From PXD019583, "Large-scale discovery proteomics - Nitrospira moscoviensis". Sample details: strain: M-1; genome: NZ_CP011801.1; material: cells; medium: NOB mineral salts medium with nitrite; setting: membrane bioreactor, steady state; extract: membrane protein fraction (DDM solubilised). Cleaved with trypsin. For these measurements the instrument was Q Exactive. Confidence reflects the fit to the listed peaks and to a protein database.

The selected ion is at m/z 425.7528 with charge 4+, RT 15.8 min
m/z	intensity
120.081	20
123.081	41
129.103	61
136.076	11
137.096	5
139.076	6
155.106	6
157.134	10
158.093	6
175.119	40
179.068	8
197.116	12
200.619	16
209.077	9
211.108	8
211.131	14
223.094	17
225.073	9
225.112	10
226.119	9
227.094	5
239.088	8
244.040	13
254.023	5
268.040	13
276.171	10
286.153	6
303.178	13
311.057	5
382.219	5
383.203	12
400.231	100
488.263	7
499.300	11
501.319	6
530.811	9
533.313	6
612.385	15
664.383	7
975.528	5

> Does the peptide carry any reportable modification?
No, none.

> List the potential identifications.
FKGTVKENAILVPQR 0.98

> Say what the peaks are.
175.119 -> y(1), 303.178 -> y(2), 400.231 -> y(3), 200.619 -> y(3)++, 499.300 -> y(4), 612.385 -> y(5), 276.171 -> b(2), 533.313 -> b(5), 975.528 -> b(9), 488.263 -> b(9)++, 158.093 -> y(1)-NH3, 286.153 -> y(2)-NH3, 382.219 -> y(3)-H2O, 383.203 -> y(3)-NH3, 226.119 -> internal PQ, 120.081 -> imm F

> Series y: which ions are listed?
y1, y2, y3, y4 and y5.